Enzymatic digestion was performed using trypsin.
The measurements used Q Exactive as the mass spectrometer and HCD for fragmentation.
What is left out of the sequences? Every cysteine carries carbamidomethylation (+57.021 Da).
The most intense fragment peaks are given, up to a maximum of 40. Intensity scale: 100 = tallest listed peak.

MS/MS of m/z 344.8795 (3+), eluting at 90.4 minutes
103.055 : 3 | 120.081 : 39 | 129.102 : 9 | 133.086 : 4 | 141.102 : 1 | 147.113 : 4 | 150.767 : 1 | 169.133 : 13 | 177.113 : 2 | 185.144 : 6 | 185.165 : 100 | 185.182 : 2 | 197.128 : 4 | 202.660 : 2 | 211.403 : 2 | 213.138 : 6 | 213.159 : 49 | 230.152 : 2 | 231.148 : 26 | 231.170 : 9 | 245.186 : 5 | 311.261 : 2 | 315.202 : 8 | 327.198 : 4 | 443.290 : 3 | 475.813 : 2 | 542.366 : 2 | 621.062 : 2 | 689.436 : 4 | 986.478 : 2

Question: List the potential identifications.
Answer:
  FPVFVKPAK, probability 0.99

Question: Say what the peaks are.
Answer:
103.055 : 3 [?] | 120.081 : 39 [imm. F] | 129.102 : 9 [y1-H2O+] | 133.086 : 4 [?] | 141.102 : 1 [?] | 147.113 : 4 [y1+] | 150.767 : 1 [?] | 169.133 : 13 [?] | 177.113 : 2 [?] | 185.144 : 6 [?] | 185.165 : 100 [?] | 185.182 : 2 [?] | 197.128 : 4 [?] | 202.660 : 2 [?] | 211.403 : 2 [?] | 213.138 : 6 [?] | 213.159 : 49 [?] | 230.152 : 2 [?] | 231.148 : 26 [?] | 231.170 : 9 [?] | 245.186 : 5 [?] | 311.261 : 2 [?] | 315.202 : 8 [y3+] | 327.198 : 4 [?] | 443.290 : 3 [?] | 475.813 : 2 [?] | 542.366 : 2 [y5+] | 621.062 : 2 [?] | 689.436 : 4 [y6+] | 986.478 : 2 [?]

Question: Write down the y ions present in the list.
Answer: y1, y3, y5 and y6.

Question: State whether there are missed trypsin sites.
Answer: Missed sites: 0.

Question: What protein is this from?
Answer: ATP-grasp domain-containing protein (PHYPA_028352, A0A2K1IK56), residues 124 to 132; the same sequence is also encoded elsewhere (other genes: 1).

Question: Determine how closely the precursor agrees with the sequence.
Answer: Expected m/z 344.8795; deviation -0.1 ppm.